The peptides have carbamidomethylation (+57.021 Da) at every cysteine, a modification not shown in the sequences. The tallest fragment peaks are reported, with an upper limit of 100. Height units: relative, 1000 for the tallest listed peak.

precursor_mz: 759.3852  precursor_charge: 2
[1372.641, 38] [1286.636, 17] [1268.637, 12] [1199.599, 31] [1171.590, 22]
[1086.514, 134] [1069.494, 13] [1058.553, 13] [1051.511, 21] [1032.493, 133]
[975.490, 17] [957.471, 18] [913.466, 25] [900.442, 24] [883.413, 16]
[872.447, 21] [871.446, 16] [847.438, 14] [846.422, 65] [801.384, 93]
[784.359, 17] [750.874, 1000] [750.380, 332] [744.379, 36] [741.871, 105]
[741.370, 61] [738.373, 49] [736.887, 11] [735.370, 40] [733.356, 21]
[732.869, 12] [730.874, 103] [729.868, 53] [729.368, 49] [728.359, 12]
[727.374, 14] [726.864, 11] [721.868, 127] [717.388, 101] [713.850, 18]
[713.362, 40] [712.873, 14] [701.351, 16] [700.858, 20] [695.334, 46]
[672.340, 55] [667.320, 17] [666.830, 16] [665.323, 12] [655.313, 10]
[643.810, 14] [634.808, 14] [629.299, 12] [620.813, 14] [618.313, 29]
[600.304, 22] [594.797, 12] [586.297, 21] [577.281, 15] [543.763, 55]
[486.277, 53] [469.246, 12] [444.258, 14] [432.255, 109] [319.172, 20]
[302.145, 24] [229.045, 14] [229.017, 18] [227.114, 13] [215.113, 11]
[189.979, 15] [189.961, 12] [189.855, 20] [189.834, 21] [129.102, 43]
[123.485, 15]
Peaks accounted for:
  319.172 y3
  432.255 y4
  618.313 y6
  717.388 y7
  846.422 y8
  1032.493 y10
  594.797 y11^2
  666.830 y13^2
  695.334 y14^2
  486.277 b5
  672.340 b7
  801.384 b8
  900.442 b9
  957.471 b10
  1086.514 b11
  543.763 b11^2
  1199.599 b12
  600.304 b12^2
  1286.636 b13
  643.810 b13^2
  721.868 b14^2
  215.113 y2-17
  302.145 y3-17
  1372.641 y14-17
  469.246 b5-17
  655.313 b7-17
  784.359 b8-17
  883.413 b9-17
  1069.494 b11-17
  1268.637 b13-18
  634.808 b13-18^2
  712.873 b14-18^2
  713.362 b14-17^2
  750.380 p-18^2
  750.874 p-17^2
Plausible peptides: {"KGGSRGEEVGELSRG": "99%"}
Formula: C60H104N22O24; Theoretical neutral mass: 1516.7594 Da; Mass error: -2.3 ppm; Intensity explained: 72%; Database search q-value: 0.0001; From protein: 2',3'-cyclic-nucleotide 3'-phosphodiesterase (CNP, P09543); Protein positions: 356-370; Taxon: Homo sapiens; Residues the ladder does not order: G3-S4, G6-E7

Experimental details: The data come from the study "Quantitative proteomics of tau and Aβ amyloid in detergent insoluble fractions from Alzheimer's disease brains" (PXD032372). Sample species: Homo sapiens. Recorded for this sample: material: frontal cortex; clinical group: Alzheimer's disease. Enzyme: Lys-N. The fragmentation method was HCD, and the measurements were made on Orbitrap Eclipse.